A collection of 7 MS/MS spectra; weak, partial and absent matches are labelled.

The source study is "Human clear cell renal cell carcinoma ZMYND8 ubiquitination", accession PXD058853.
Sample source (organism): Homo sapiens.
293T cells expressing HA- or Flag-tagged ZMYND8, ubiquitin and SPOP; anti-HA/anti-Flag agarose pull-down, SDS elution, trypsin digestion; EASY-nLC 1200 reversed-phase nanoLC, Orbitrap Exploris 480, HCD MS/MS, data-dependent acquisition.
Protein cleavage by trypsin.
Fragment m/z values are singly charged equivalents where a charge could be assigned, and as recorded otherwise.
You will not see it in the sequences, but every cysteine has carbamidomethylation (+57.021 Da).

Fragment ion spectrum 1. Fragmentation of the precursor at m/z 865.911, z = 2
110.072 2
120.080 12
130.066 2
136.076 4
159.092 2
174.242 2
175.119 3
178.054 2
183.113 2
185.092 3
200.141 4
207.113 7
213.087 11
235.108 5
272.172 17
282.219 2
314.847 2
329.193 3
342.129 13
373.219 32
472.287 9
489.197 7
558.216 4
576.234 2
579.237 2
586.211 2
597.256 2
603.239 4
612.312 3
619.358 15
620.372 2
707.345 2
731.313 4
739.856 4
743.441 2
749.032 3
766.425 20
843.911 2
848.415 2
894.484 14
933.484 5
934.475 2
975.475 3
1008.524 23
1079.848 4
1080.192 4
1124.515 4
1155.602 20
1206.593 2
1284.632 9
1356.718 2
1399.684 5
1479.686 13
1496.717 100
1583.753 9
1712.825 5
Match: FSPDEFNQFFVTPR
Confidence: 0.99
Molecular formula: C82H111N19O23
Calculated monoisotopic mass: 1729.8100 Da
Taxon: Homo sapiens
Specificity: one end was not made by the enzyme
Residues whose order the peaks leave open: P3-D4
Assignments: 120.080 immonium F | 175.119 y1 | 185.092 int(SP) | 207.113 a2 | 213.087 int(PD) | 235.108 b2 | 272.172 y2 | 342.129 int(PDE) | 373.219 y3 | 472.287 y4 | 489.197 int(PDEF) | 558.216 b5-H2O | 576.234 b5 | 603.239 int(PDEFN) | 619.358 y5 | 739.856 y12-H2O++ | 766.425 y6 | 894.484 y7 | 1008.524 y8 | 1155.602 y9 | 1284.632 y10 | 1479.686 y12-NH3 | 1496.717 y12 | 1583.753 y13

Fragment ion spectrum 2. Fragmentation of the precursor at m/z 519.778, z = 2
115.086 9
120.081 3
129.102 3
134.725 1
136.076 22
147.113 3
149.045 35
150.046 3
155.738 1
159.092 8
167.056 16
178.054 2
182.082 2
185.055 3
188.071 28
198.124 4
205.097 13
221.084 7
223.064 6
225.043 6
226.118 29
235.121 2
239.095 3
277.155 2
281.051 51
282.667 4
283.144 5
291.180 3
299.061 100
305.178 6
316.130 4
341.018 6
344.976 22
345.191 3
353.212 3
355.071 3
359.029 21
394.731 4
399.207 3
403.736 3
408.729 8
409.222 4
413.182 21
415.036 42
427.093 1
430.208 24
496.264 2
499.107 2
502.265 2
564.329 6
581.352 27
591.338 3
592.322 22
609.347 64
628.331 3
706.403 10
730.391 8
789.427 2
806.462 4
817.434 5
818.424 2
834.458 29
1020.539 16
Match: QNRPIPQW
Confidence: 0.95
Molecular formula: C47H71N15O12
Calculated monoisotopic mass: 1037.5407 Da
Specificity: one end was not made by the enzyme
Residues whose order the peaks leave open: Q1-R3
Assignments: 159.092 immonium W | 205.097 y1 | 305.178 b5++ | 316.130 y2-NH3 | 345.191 b6-NH3++ | 399.207 b3 | 408.729 b7-H2O++ | 409.222 b7-NH3++ | 413.182 y3-NH3 | 430.208 y3 | 496.264 b4 | 581.352 a5 | 591.338 b5-H2O | 592.322 b5-NH3 | 609.347 b5 | 706.403 b6 | 806.462 a7 | 817.434 b7-NH3 | 834.458 b7

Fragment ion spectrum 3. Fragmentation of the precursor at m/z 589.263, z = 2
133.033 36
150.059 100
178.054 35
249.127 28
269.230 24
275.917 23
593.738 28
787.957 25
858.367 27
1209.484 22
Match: ALQDEWDAVM
Confidence: 0.90
Molecular formula: C51H76N12O18S
Calculated monoisotopic mass: 1176.5121 Da
Taxon: Homo sapiens
Specificity: one end was not made by the enzyme
Residues whose order the peaks leave open: A1-D7
Assignments: 150.059 y1 | 249.127 y2 | 858.367 b7

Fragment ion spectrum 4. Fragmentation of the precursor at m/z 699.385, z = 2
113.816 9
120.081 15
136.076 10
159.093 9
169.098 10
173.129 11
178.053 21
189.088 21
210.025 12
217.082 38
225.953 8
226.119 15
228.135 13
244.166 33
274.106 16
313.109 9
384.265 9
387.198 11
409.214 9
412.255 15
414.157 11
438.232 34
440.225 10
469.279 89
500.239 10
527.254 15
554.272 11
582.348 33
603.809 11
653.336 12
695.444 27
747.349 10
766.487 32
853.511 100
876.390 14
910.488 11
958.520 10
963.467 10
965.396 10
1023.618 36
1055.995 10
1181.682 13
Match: SEGTGLSALLPQPK
Confidence: 0.99
Molecular formula: C61H104N16O21
Calculated monoisotopic mass: 1396.7562 Da
Taxon: Homo sapiens
Specificity: one end was not made by the enzyme
Residues whose order the peaks leave open: S1-E2, G5-L6, P11-Q12, P13-K14
Assignments: 189.088 a2 | 217.082 b2 | 226.119 int(PQ) | 244.166 y2 | 274.106 b3 | 414.157 b5-H2O | 469.279 y4 | 527.254 b6-H2O | 582.348 y12-H2O++ | 695.444 y6 | 766.487 y7 | 853.511 y8 | 1023.618 y10 | 1181.682 y12

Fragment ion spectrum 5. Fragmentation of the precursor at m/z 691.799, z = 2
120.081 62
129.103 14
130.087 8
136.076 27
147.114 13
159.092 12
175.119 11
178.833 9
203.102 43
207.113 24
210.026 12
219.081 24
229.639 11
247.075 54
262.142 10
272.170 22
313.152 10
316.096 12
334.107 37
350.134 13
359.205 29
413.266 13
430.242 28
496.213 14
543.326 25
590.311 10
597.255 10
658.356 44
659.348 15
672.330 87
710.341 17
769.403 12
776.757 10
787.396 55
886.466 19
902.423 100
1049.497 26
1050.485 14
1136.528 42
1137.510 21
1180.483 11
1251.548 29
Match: MDSFDEDLARPS
Confidence: 0.99
Molecular formula: C57H87N15O23S
Calculated monoisotopic mass: 1381.5820 Da
Taxon: Homo sapiens
Specificity: one end was not made by the enzyme
Residues whose order the peaks leave open: P11-S12
Assignments: 120.081 immonium F | 203.102 y2 | 219.081 a2 | 247.075 b2 | 316.096 b3-H2O | 334.107 b3 | 350.134 int(DSF) | 359.205 y3 | 430.242 y4 | 543.326 y5 | 658.356 y6 | 787.396 y7 | 902.423 y8 | 1049.497 y9 | 1136.528 y10 | 1251.548 y11

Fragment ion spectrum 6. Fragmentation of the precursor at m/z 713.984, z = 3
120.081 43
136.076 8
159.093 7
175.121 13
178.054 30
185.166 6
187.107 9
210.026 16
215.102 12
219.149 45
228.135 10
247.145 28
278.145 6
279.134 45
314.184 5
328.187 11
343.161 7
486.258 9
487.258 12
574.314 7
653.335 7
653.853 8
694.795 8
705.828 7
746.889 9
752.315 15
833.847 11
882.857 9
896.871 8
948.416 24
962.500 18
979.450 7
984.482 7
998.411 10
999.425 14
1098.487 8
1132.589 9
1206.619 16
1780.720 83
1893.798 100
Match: FVINYDYPNSSEDYVHR and a sodium ion in place of a proton (+21.982 Da), position not fixed by the fragments
Confidence: 0.40
Next best: something else (0.60)
Assignments: 120.081 immonium F | 136.076 immonium Y | 175.121 y1 | 219.149 a2 | 228.135 int(IN) | 247.145 b2 | 574.314 y4 | 694.795 y11++ | 752.315 y12++ | 833.847 y13++ | 1780.720 y14 | 1893.798 y15

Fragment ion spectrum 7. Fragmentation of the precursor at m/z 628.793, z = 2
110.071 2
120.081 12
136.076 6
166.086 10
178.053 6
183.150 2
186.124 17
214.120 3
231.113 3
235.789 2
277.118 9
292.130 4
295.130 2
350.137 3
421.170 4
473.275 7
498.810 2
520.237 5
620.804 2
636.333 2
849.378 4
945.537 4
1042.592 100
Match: YQEVTNNLEF
Confidence: 0.99
Molecular formula: C56H81N13O20
Calculated monoisotopic mass: 1255.5721 Da
Taxon: Homo sapiens
Specificity: one end was not made by the enzyme
Residues whose order the peaks leave open: Y1-Q2, T5-N7
Assignments: 120.081 immonium F | 136.076 immonium Y | 166.086 y1 | 277.118 y2-H2O | 292.130 b2 | 295.130 y2 | 421.170 b3 | 520.237 b4 | 849.378 b7